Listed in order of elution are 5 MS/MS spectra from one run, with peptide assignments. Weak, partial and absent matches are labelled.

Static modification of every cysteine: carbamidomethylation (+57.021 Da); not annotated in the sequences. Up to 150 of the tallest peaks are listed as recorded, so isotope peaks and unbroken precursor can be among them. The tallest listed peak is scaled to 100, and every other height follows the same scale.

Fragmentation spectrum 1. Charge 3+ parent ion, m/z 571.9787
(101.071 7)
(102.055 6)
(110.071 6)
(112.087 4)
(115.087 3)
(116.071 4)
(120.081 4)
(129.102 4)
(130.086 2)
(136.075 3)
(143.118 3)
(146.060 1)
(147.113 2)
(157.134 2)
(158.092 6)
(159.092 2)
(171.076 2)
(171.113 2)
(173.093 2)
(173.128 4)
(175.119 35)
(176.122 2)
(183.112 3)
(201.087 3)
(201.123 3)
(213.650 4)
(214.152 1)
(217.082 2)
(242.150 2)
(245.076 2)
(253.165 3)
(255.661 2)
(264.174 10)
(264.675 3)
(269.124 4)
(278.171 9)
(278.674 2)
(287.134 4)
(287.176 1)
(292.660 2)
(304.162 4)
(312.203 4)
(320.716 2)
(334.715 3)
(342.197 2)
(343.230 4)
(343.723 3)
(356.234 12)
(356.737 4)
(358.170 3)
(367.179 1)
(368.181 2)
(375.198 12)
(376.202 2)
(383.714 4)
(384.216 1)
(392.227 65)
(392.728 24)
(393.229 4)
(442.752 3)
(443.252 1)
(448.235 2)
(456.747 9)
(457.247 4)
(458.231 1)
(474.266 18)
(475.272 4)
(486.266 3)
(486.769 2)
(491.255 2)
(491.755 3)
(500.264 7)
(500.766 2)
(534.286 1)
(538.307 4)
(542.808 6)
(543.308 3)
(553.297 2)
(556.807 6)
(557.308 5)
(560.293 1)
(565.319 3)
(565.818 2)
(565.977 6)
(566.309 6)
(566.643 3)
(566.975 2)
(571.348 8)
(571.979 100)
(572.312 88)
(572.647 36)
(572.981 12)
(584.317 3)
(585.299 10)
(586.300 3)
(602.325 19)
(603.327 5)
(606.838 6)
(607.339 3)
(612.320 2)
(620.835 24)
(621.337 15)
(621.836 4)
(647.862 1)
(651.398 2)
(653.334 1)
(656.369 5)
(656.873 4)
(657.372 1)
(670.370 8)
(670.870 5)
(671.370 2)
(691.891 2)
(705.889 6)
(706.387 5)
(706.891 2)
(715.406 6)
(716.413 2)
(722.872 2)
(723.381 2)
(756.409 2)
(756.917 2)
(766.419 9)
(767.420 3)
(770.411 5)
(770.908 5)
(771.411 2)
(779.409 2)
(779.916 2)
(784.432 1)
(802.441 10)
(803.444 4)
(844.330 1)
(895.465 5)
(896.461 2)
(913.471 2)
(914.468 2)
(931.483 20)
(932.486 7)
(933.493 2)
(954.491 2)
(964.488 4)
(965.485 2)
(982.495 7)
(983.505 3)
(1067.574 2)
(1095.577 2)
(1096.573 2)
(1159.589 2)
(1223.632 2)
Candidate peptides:
- LRRELDESLQVAER, 99%
Formula: C71H124N24O25 | Explained intensity: 82% | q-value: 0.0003
Fragment matches: 101.071 [imm. Q], 102.055 [imm. E], 112.087 [imm. R-NH3], 143.118 [internal VA-CO], 158.092 [y1-NH3], 171.113 [internal VA], 173.093 [internal AE-CO], 173.128 [internal SL-CO], 175.119 [y1], 176.122 [y1 isotope], 183.112 [internal SL-H2O], 201.087 [internal AE], 201.123 [internal SL], 213.650 [b3^2+], 214.152 [b3^2+ isotope], 217.082 [internal ES], 242.150 [internal LQ], 245.076 [internal DE], 253.165 [b2-NH3], 278.171 [b4^2+], 278.674 [b4^2+ isotope], 287.134 [y2-NH3], 292.660 [y5-H2O^2+], 304.162 [y2], 334.715 [b5^2+], 358.170 [y3-NH3], 375.198 [y3], 376.202 [y3 isotope], 383.714 [b6-NH3^2+], 384.216 [b6-NH3^2+ isotope], 392.227 [b6^2+], 392.728 [b6^2+ isotope], 393.229 [b6^2+ 2nd isotope], 448.235 [b7-NH3^2+], 456.747 [b7^2+], 457.247 [b7^2+ isotope], 474.266 [y4], 475.272 [y4 isotope], 491.255 [b8-H2O^2+], 491.755 [b8-NH3^2+], 500.264 [b8^2+], 500.766 [b8^2+ isotope], 534.286 [y13^3+], 538.307 [b4-NH3], 556.807 [b9^2+], 557.308 [b9^2+ isotope], 565.977 [precursor-H2O^3+], 566.309 [precursor-H2O^3+ isotope], 566.643 [precursor-H2O^3+ 2nd isotope], 566.975 [precursor-H2O^3+ 3rd isotope], 571.979 [precursor^3+], 572.312 [precursor^3+ isotope], 572.647 [precursor^3+ 2nd isotope], 572.981 [precursor^3+ 3rd isotope], 584.317 [y5-H2O], 585.299 [y5-NH3], 586.300 [y5-NH3 isotope], 602.325 [y5], 603.327 [y5 isotope], 612.320 [b10-NH3^2+], 620.835 [b10^2+], 621.337 [b10^2+ isotope], 621.836 [b10^2+ 2nd isotope], 651.398 [b5-NH3], 670.370 [b11^2+], 670.870 [b11^2+ isotope], 671.370 [b11^2+ 2nd isotope], 705.889 [b12^2+], 706.387 [b12^2+ isotope], 706.891 [b12^2+ 2nd isotope], 715.406 [y6], 716.413 [y6 isotope], 722.872 [y12^2+], 766.419 [b6-NH3], 767.420 [b6-NH3 isotope], 770.411 [b13^2+], 770.908 [b13^2+ isotope], 771.411 [b13^2+ 2nd isotope], 784.432 [y7-H2O], 802.441 [y7], 803.444 [y7 isotope], 895.465 [b7-NH3], 896.461 [b7-NH3 isotope], 913.471 [y8-H2O], 914.468 [y8-H2O isotope], 931.483 [y8], 932.486 [y8 isotope], 933.493 [y8 2nd isotope], 982.495 [b8-NH3], 983.505 [b8-NH3 isotope], 1095.577 [b9-NH3], 1096.573 [b9-NH3 isotope], 1159.589 [y10], 1223.632 [b10-NH3]

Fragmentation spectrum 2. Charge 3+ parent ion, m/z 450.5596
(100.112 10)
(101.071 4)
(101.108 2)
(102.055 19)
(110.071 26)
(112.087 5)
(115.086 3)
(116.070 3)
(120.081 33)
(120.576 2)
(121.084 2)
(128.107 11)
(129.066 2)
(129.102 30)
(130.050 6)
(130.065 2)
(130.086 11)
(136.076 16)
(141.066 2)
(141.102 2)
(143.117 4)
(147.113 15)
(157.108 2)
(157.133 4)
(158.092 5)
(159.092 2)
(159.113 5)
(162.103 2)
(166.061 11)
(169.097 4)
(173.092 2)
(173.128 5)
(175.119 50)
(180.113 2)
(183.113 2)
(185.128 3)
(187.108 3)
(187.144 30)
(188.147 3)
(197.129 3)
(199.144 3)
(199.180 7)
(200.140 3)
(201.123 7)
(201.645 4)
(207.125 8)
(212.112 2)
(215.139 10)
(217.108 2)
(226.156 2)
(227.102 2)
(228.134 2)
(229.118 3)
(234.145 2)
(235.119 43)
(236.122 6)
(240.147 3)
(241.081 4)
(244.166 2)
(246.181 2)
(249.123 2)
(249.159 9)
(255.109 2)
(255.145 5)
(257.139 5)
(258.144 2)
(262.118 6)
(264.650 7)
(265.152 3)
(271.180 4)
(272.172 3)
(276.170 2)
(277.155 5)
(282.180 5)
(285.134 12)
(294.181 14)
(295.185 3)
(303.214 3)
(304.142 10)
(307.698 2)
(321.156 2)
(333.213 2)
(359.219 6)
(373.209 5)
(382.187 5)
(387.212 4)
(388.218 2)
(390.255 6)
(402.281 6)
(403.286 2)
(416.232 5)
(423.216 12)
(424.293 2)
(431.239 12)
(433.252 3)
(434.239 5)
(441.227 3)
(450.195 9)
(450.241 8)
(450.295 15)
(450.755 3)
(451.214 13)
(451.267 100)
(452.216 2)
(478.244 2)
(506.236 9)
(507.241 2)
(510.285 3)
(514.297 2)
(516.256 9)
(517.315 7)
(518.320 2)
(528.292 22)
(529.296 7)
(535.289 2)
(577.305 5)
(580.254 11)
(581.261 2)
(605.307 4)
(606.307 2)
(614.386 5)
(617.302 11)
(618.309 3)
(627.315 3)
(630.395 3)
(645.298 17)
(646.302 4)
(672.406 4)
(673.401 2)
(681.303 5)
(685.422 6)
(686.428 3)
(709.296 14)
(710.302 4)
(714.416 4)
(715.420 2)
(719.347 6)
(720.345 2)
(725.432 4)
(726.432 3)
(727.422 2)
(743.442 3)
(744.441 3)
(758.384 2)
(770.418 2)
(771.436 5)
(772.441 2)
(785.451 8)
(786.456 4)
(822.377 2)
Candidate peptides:
- RM(+15.99)FEELPHFK, 99%
Formula: C62H92N16O16S | Explained intensity: 32% | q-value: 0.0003
Fragment matches: 101.108 [imm. K], 102.055 [imm. E], 110.071 [imm. H], 112.087 [imm. R-NH3], 120.081 [imm. F], 121.084 [imm. F isotope], 129.102 [y1-H2O], 130.086 [y1-NH3], 147.113 [y1], 240.147 [b2-CH4SO], 264.650 [y4^2+], 265.152 [y4^2+ isotope], 276.170 [y2-H2O], 277.155 [y2-NH3], 294.181 [y2], 295.185 [y2 isotope], 304.142 [b2], 382.187 [internal PHF], 387.212 [b3-CH4SO], 388.218 [b3-CH4SO isotope], 423.216 [a3], 431.239 [y3], 441.227 [y7-H2O^2+], 510.285 [y4-H2O], 516.256 [b4-CH4SO], 528.292 [y4], 529.296 [y4 isotope], 580.254 [b4], 581.261 [b4 isotope], 645.298 [b5-CH4SO], 646.302 [b5-CH4SO isotope], 681.303 [a5], 709.296 [b5], 710.302 [b5 isotope], 758.384 [b6-CH4SO], 770.418 [y6], 822.377 [b6]

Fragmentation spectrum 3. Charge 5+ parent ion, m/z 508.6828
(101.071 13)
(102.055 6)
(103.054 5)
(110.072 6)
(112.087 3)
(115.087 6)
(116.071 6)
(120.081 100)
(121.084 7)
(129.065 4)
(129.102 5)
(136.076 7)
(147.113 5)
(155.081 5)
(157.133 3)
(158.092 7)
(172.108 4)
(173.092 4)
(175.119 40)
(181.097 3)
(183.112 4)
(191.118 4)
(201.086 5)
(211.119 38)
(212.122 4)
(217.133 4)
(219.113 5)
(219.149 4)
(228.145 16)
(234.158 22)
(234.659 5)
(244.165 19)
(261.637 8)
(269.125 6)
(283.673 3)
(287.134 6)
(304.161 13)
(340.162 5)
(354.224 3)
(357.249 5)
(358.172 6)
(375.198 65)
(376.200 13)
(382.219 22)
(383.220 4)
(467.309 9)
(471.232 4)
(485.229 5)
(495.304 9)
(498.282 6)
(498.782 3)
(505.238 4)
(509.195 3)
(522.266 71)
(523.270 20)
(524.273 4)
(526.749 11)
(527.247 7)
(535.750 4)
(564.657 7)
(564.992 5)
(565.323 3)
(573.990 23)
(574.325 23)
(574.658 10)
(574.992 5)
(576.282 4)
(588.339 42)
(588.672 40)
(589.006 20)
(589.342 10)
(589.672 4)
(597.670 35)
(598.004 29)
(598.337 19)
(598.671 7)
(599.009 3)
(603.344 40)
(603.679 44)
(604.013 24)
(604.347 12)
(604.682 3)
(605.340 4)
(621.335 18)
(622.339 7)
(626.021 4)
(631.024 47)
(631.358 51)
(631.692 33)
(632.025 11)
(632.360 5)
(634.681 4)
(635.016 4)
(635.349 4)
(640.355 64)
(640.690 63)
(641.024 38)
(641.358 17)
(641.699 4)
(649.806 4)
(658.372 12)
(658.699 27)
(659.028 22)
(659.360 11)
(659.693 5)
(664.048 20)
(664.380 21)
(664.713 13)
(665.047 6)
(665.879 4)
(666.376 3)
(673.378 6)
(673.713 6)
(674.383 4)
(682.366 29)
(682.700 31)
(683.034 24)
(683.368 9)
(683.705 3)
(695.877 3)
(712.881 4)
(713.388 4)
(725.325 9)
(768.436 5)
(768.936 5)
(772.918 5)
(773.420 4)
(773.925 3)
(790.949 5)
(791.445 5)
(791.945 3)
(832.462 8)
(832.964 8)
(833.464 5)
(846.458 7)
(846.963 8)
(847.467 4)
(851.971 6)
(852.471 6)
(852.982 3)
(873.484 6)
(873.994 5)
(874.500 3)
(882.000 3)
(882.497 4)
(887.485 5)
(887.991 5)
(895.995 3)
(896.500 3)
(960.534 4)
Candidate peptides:
- ARPGIACLRPVRPFAGAQVFAER, 99%
Formula: C113H183N37O28S | Explained intensity: 55% | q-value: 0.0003
Fragment matches: 101.071 [imm. Q], 102.055 [imm. E], 112.087 [imm. R-NH3], 120.081 [imm. F], 121.084 [imm. F isotope], 129.065 [internal AG], 155.081 [internal PG], 158.092 [y1-NH3], 173.092 [internal AE-CO], 175.119 [y1], 191.118 [internal FA-CO], 201.086 [internal AE], 211.119 [b2-NH3], 212.122 [b2-NH3 isotope], 219.113 [internal FA], 228.145 [b2], 261.637 [y4^2+], 283.673 [b6^2+], 287.134 [y2-NH3], 304.161 [y2], 354.224 [a4], 358.172 [y3-NH3], 375.198 [y3], 376.200 [y3 isotope], 382.219 [b4], 383.220 [b4 isotope], 467.309 [a5], 495.304 [b5], 498.282 [b9^2+], 498.782 [b9^2+ isotope], 505.238 [y4-NH3], 522.266 [y4], 523.270 [y4 isotope], 524.273 [y4 2nd isotope], 573.990 [b16^3+], 574.325 [b16^3+ isotope], 574.658 [b16^3+ 2nd isotope], 574.992 [b16^3+ 3rd isotope], 597.670 [b17^3+], 598.004 [b17^3+ isotope], 598.337 [b17^3+ 2nd isotope], 598.671 [b17^3+ 3rd isotope], 605.340 [y16^3+], 621.335 [y5], 622.339 [y5 isotope], 640.355 [b18^3+], 640.690 [b18^3+ isotope], 641.024 [b18^3+ 2nd isotope], 641.358 [b18^3+ 3rd isotope], 665.879 [b12-NH3^2+], 666.376 [b12-NH3^2+ isotope], 673.378 [b19^3+], 673.713 [b19^3+ isotope], 682.366 [y18^3+], 682.700 [y18^3+ isotope], 683.034 [y18^3+ 2nd isotope], 683.368 [y18^3+ 3rd isotope], 772.918 [y14^2+], 773.420 [y14^2+ isotope], 773.925 [y14^2+ 2nd isotope], 851.971 [b16-NH3^2+], 852.471 [b16-NH3^2+ isotope], 887.485 [b17-NH3^2+], 887.991 [b17-NH3^2+ isotope], 895.995 [b17^2+], 896.500 [b17^2+ isotope]

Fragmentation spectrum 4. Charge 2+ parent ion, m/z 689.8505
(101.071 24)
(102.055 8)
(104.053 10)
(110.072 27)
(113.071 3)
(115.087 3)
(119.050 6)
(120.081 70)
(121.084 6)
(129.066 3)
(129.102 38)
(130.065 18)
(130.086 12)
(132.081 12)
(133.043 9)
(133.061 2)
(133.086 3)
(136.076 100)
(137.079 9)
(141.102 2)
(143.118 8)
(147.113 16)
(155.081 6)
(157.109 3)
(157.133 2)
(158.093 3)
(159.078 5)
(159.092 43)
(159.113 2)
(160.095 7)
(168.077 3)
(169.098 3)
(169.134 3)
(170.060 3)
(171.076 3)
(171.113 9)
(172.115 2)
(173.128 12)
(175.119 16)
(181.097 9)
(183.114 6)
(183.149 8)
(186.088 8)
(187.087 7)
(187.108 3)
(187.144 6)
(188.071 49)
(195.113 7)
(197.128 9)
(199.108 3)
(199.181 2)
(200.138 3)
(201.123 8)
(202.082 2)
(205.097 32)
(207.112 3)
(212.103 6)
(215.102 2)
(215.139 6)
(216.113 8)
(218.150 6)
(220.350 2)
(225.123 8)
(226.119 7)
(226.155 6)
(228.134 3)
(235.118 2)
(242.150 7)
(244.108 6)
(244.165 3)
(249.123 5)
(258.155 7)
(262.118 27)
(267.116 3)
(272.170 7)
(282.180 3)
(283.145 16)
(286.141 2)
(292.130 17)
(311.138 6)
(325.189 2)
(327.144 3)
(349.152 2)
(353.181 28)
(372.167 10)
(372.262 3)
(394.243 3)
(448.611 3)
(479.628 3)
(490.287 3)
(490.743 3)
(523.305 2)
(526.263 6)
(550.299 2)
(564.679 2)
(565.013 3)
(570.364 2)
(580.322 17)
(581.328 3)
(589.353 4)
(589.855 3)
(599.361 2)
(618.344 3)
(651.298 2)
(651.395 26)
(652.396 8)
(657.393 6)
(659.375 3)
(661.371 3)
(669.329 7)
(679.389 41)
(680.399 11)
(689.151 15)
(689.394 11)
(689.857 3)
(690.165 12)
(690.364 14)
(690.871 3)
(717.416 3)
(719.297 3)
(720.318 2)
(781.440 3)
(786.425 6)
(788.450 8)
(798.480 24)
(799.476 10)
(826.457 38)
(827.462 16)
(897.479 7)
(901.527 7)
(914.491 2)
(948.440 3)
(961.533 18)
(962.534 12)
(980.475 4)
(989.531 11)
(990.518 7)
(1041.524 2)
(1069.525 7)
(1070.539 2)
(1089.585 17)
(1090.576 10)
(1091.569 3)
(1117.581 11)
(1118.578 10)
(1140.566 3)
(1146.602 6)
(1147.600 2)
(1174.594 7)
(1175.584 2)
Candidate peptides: not identified

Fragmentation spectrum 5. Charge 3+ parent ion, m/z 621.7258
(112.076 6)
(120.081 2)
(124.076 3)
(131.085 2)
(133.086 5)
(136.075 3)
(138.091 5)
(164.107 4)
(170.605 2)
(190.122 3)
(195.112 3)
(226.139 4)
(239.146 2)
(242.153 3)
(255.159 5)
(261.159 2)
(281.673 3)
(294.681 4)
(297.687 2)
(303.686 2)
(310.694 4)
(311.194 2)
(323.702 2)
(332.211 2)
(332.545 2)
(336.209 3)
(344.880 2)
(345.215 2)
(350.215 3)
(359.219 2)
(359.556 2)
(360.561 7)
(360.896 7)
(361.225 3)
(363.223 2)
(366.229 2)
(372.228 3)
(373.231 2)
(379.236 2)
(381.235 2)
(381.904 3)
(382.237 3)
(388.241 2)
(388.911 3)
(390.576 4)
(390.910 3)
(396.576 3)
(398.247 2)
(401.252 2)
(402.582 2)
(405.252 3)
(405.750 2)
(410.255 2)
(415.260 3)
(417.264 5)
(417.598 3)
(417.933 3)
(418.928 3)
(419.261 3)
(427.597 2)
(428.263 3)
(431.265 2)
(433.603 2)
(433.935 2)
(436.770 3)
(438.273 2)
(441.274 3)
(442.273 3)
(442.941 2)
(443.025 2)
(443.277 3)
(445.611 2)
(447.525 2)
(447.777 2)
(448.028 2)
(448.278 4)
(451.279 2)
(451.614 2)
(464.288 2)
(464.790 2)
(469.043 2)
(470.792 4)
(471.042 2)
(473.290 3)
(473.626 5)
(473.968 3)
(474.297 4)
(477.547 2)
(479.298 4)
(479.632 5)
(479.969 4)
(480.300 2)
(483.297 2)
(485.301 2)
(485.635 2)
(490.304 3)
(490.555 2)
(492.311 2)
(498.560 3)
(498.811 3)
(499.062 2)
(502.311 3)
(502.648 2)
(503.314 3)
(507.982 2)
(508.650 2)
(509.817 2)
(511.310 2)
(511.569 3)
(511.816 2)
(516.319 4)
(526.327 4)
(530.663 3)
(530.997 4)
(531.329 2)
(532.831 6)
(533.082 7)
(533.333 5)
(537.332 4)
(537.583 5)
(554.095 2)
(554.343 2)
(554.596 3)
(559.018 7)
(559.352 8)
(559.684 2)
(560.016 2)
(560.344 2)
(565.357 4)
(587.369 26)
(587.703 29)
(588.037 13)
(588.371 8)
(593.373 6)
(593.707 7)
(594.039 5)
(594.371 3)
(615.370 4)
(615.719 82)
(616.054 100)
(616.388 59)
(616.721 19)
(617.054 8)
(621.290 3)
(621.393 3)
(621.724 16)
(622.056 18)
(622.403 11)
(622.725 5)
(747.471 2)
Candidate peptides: none found

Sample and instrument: The origin of the sample is Homo sapiens. Tissue lysed in guanidine-HCl, reduced with TCEP, alkylated with iodoacetamide, trypsin digested, C18 cleanup; EASY-nLC 1000 nanoLC (90 min gradient) on Q Exactive, top10 HCD DDA, label-free. Proteins were digested with trypsin. Acquisition: HCD on Q Exactive.